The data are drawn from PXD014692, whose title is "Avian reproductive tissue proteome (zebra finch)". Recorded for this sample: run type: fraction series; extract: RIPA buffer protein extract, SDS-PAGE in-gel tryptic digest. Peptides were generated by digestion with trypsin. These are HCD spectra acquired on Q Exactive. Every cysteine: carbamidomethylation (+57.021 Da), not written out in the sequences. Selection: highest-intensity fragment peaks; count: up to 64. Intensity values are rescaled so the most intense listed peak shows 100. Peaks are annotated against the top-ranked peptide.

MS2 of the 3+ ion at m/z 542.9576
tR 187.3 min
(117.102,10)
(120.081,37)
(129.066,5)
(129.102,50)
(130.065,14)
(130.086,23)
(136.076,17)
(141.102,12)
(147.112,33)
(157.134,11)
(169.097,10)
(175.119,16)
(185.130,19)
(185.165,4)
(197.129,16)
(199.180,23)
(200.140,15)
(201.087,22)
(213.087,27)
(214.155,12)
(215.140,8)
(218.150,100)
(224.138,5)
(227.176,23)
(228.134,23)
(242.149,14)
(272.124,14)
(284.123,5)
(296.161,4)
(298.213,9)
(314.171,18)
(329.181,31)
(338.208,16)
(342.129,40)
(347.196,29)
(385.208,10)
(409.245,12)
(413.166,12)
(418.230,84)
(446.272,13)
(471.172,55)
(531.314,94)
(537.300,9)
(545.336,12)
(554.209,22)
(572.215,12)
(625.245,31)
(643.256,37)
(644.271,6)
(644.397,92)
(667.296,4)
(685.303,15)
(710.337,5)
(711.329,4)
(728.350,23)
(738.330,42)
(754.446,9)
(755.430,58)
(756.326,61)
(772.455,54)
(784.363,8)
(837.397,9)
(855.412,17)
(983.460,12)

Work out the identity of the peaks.
147.112 = y1+ +K; 218.150 = y2+ +A; 347.196 = y3+ +E; 418.230 = y4+ +A; 531.314 = y5+ +L; 644.397 = y6+ +L; 772.455 = y7+ +Q; 169.097 = b2+ +AP; 284.123 = b3+ +D; 413.166 = b4+ +E; 643.256 = b6+ +ET; 855.412 = b8+ +LV; 983.460 = b9+ +Q; 129.102 = y1-H2O+; 130.086 = y1-NH3+; 200.140 = y2-H2O+; 329.181 = y3-H2O+; 754.446 = y7-H2O+; 755.430 = y7-NH3+; 625.245 = b6-H2O+; 738.330 = b7-H2O+; 837.397 = b8-H2O+; 141.102 = a2+; 157.134 = internal LA-CO; 185.130 = internal LA; 197.129 = internal TL-H2O; 199.180 = internal LL-CO; 201.087 = internal AE; 213.087 = internal PD; 214.155 = internal QL-CO; 215.140 = internal TL; 227.176 = internal LL; 228.134 = internal VQ; 242.149 = internal QL; 272.124 = internal AEA; 296.161 = internal LAE-H2O; 298.213 = internal LLA; 314.171 = internal LAE; 342.129 = internal PDE; 385.208 = internal LAEA; 471.172 = internal PDEE; 572.215 = internal PDEET; 685.303 = internal PDEETL

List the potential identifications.
#1 APDEETLVQLLAEAK (high, 99%)

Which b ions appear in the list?
b2, b3, b4, b6, b8 and b9.

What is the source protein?
Peptidyl-tRNA hydrolase 2, mitochondrial (PTRH2, H0ZB77), residues 114 to 128.

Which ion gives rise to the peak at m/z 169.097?
mz=169.097; ion=b2+; description=the first 2 residues (AP), charge 1+